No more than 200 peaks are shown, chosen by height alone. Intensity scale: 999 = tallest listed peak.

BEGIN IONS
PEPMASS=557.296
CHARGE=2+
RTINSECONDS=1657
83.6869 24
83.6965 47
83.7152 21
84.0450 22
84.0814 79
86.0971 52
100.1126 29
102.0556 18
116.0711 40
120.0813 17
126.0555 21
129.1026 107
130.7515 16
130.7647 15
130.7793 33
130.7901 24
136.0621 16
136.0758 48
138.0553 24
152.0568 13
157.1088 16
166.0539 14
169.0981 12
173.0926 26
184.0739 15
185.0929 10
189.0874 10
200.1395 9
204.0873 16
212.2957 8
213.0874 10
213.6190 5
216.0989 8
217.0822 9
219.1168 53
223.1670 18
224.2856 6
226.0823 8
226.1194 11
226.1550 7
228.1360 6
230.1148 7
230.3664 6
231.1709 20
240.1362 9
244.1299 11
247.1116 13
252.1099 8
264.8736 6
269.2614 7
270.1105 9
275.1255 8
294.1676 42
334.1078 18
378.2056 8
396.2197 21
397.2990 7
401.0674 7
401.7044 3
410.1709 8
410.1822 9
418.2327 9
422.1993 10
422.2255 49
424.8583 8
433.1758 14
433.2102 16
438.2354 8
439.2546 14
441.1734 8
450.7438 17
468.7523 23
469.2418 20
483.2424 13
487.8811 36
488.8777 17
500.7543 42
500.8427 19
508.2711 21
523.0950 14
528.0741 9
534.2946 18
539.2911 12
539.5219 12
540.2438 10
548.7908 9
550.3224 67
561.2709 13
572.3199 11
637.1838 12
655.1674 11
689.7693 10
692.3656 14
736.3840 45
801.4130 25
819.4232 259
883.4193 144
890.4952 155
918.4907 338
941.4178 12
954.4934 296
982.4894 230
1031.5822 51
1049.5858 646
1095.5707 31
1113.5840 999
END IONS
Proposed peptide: RHQKGEM(+15.99)VL (90%)
Modified residues: oxidation on M7
Matched intensity: 54%
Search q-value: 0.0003
Source protein: Sphingolipid delta(4)-desaturase DES1 (DEGS1, O15121)
Organism: Homo sapiens
Order taken from the database: R1-H2, G5-E6
Peak assignments:
m/z 84.05: immonium E-H2O
m/z 84.08: immonium K-NH3
m/z 86.10: immonium L/I
m/z 102.06: immonium E
m/z 231.17: y2
m/z 294.17: b2
m/z 378.21: y3
m/z 422.23: b3
m/z 433.21: b7-H2O 2+
m/z 550.32: b4
m/z 692.37: y6
m/z 736.38: b6
m/z 819.42: b7-CH4SO
m/z 883.42: b7
m/z 918.49: b8-CH4SO
m/z 954.49: a8
m/z 982.49: b8
m/z 1113.58: precursor

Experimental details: Taxon: Homo sapiens. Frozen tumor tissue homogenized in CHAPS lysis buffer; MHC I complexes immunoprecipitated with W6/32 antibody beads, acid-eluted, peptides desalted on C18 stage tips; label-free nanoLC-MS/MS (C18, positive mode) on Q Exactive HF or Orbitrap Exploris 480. The sample: material: lung tumor tissue; clinical group: non-small cell lung carcinoma; extract: MHC class I immunoprecipitation (W6/32), eluted peptides. No protease was used to prepare these peptides.